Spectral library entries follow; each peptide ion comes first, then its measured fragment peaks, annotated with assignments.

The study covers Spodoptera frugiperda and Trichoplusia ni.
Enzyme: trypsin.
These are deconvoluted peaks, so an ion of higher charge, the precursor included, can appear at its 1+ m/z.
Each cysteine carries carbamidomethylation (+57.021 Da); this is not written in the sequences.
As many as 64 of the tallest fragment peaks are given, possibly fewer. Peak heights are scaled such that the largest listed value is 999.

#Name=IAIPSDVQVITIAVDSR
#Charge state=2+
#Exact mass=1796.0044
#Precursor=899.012
│ m/z (Th) │ norm. int. │ annotation │
│ 175.118 │ 45 │ y1 │
│ 178.240 │ 31 │  │
│ 185.129 │ 230 │ b2 │
│ 203.653 │ 36 │  │
│ 262.151 │ 221 │ y2 │
│ 278.801 │ 32 │  │
│ 300.119 │ 199 │ internal-PSD │
│ 354.630 │ 36 │  │
│ 371.193 │ 65 │  │
│ 375.149 │ 41 │  │
│ 399.186 │ 62 │ internal-PSDV │
│ 432.273 │ 36 │  │
│ 462.268 │ 53 │  │
│ 527.250 │ 143 │ internal-PSDVQ │
│ 547.284 │ 58 │ y5 │
│ 626.325 │ 51 │  │
│ 761.419 │ 170 │ y7 │
│ 874.501 │ 406 │ y8 │
│ 973.573 │ 252 │ y9 │
│ 1101.631 │ 332 │ y10 │
│ 1200.706 │ 135 │ y11 │
│ 1315.772 │ 41 │  │
│ 1342.683 │ 64 │  │
│ 1402.761 │ 127 │ y13 │
│ 1499.814 │ 872 │ y14 │
│ 1500.797 │ 345 │  │
│ 1535.508 │ 51 │  │
│ 1716.819 │ 999 │  │
Est. probability: 99%